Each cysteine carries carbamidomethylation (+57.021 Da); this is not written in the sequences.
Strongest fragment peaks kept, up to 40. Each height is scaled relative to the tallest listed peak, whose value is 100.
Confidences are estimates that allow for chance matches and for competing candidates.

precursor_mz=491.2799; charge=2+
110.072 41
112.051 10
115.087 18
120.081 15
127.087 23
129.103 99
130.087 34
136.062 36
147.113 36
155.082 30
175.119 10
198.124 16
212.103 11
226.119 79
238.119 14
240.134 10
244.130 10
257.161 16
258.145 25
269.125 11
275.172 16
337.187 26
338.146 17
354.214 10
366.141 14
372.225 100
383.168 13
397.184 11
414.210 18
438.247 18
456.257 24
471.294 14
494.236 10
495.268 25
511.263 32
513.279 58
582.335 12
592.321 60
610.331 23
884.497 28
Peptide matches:
#1 PGGGNKVPQK	very strong
Formula: C42H72N14O13 | Calculated monoisotopic mass: 980.5403 Da | Explained intensity: 66% | Taxon: Mus musculus | Termini: one end was not made by the enzyme | Order not fixed by the main ion series: none
Marked peaks: {"147.113": "y1", "275.172": "y2", "372.225": "y3", "471.294": "y4", "884.497": "y9", "155.082": "b2", "212.103": "b3", "269.125": "b4", "383.168": "b5", "511.263": "b6", "610.331": "b7", "129.103": "y1-H2O", "130.087": "y1-NH3", "257.161": "y2-H2O", "258.145": "y2-NH3", "354.214": "y3-H2O", "366.141": "b5-NH3", "494.236": "b6-NH3", "592.321": "b7-H2O", "127.087": "a2", "582.335": "a7", "198.124": "PQ-CO internal", "226.119": "PQ internal"}

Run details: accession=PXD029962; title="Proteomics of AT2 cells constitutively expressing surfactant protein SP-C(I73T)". Species: Mus musculus. Proteolytic enzyme: trypsin. MS instrument: Q Exactive HF | fragmentation: HCD.